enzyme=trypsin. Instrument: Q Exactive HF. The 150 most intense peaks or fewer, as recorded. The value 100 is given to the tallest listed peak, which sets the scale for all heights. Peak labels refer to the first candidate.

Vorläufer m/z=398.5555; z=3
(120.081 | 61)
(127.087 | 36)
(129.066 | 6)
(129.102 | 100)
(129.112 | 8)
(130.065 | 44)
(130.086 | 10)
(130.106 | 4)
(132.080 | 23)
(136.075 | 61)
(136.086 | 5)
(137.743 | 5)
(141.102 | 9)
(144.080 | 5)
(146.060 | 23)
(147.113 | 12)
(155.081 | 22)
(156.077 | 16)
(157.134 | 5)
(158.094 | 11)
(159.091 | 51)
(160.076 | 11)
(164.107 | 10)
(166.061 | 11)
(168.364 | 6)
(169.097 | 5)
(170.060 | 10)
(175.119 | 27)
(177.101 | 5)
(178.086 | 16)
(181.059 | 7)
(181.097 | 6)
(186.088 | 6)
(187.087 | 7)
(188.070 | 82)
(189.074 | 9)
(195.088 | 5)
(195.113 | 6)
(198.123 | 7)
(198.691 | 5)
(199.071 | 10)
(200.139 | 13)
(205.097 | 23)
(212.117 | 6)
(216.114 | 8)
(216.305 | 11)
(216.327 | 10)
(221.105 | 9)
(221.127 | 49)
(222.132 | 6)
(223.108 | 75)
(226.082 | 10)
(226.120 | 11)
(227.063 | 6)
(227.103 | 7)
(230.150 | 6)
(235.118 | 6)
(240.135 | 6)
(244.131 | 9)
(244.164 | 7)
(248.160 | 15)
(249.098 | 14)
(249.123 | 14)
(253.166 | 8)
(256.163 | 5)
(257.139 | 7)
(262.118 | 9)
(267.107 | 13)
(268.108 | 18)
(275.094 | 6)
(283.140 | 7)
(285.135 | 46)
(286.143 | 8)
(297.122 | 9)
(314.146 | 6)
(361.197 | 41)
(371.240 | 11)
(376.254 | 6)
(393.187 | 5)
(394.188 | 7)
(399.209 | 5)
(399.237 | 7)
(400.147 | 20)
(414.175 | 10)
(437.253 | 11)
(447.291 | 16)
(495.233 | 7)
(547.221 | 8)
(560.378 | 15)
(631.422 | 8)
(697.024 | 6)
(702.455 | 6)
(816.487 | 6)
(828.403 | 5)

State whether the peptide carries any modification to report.
Modifications to report: none.

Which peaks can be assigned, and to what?
immonium F = 120.08, y1-18 = 129.10, y1-17 = 130.09, y1 = 147.11, a2 = 221.13, a2 M+1 = 222.13, y2-18 = 230.15, y2 = 248.16, b2 = 249.12, y3 = 376.25, y4 = 447.29, y5 = 560.38, y6 = 631.42, y7 = 702.46, y8 = 816.49

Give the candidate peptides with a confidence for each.
TFENAAIAKTK
Confidence: 99%